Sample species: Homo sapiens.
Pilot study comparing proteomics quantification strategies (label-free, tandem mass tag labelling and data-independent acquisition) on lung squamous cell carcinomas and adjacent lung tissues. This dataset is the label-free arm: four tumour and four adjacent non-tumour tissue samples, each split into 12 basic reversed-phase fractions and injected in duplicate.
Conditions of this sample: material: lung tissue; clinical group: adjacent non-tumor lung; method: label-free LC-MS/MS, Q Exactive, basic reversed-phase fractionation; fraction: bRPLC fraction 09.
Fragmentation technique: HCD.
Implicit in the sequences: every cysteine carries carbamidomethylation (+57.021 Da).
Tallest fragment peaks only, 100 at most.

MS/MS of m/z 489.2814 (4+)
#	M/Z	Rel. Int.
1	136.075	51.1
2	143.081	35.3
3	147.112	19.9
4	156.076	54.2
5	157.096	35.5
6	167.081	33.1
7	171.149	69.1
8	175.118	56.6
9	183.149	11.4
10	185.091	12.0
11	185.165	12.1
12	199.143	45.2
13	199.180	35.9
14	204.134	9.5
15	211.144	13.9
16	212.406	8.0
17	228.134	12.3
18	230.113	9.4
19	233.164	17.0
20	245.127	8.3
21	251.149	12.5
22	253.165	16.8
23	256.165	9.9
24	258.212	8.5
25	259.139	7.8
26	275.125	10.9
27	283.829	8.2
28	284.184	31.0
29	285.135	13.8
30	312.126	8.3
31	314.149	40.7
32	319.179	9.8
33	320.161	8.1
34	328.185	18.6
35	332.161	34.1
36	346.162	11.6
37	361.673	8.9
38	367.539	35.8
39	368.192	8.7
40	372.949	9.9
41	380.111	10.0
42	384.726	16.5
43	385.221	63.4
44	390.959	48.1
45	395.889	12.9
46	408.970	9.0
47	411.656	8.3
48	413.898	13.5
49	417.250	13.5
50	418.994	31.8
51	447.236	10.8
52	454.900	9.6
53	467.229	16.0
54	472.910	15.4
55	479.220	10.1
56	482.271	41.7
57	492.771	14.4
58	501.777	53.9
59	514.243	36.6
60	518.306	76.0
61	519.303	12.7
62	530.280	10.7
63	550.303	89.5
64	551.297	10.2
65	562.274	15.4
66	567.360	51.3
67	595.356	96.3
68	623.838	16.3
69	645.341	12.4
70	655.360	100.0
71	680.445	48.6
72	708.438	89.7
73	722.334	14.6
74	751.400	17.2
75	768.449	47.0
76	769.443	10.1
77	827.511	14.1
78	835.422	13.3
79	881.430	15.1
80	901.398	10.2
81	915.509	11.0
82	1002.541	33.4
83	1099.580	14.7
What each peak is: 175.118 y1, 518.306 y4, 655.360 y5, 328.185 y5 2+, 768.449 y6, 384.726 y6 2+, 915.509 y7, 1002.541 y8, 501.777 y8 2+, 550.303 y9 2+, 623.838 y10 2+, 385.221 b3, 482.271 b4, 595.356 b5, 708.438 b6, 551.297 b14 3+, 319.179 y5-H2O 2+, 492.771 y8-H2O 2+, 253.165 b2-NH3, 368.192 b3-NH3, 567.360 a5, 680.445 a6, 157.096 internal-PS-CO, 167.081 internal-PS-H2O, 183.149 internal-PI-CO, 185.091 internal-PS, 211.144 internal-PI, 245.127 internal-FP, 251.149 internal-IH, 314.149 internal-FPS-H2O, 332.161 internal-FPS
Hits:
1. IRDPILFPSFIHSQKR	99%
Backbone bonds with an ion: 12 of 15; Source protein: Catalase (CAT, P04040); Observed mass: 1953.096 Da; Order not shown by the fragments: I1-D3, S13-Q14